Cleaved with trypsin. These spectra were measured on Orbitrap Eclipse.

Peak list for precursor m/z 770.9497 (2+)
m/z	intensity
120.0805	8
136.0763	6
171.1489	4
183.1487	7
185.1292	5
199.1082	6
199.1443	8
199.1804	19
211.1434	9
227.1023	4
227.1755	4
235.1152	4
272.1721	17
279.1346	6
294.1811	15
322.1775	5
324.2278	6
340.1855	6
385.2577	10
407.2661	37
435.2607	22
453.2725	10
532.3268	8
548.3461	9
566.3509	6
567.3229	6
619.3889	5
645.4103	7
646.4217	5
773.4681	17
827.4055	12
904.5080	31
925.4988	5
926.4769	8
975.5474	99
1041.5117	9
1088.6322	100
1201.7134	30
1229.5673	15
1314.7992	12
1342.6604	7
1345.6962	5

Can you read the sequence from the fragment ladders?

The 2+ precursor ion, m/z 770.9497, has neutral mass 1539.885 Da.

y ions in order from the C-terminus, measured from water plus a proton (19.018):
y2 272.1721: +253.1543 = perhaps P + R (order unknown)
y3 385.2577: +113.0856 = L/I
y4 532.3268: +147.0691 = F
y5 645.4103: +113.0835 = L/I
y6 773.4681: +128.0578 = Q
y7 904.5080: +131.0399 = M
y8 975.5474: +71.0394 = A
y9 1088.6322: +113.0848 = L/I
y10 1201.7134: +113.0812 = L/I
y11 1314.7992: +113.0858 = L/I
Last y -> MH+ (whole peptide): 226.09 = perhaps E + P (order unknown)

From a start of one proton (1.007), the b ions read from the N-terminal end:
b2 227.1023: +226.0950 = perhaps E + P (order unknown)
b3 340.1855: +113.0832 = L/I
b4 453.2725: +113.0870 = L/I
b5 566.3509: +113.0784 = L/I

Putting the steps together: [gap 226.0950]LLLAMQLFL[gap 253.1543]. This is not a full sequence. Any L could be I.

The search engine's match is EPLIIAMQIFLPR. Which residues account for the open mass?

EP weighs 226.095, for the gap of 226.0950.
PR weighs 253.154, for the gap of 253.1543.
The peptide's calculated mass is 1539.885 Da.

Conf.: 0.99
Assignments: 120.0805 immonium F, 183.1487 int PL-28, 185.1292 int IA, 199.1082 a2, 199.1804 int LI-28, 211.1434 int PL, 227.1023 b2, 227.1755 int LI, 272.1721 y2, 322.1775 b3-18, 324.2278 int PLI, 340.1855 b3, 385.2577 y3, 435.2607 b4-18, 453.2725 b4, 532.3268 y4, 548.3461 b5-18, 566.3509 b5, 619.3889 b6-18, 645.4103 y5, 773.4681 y6, 904.5080 y7, 975.5474 y8, 1088.6322 y9, 1201.7134 y10, 1314.7992 y11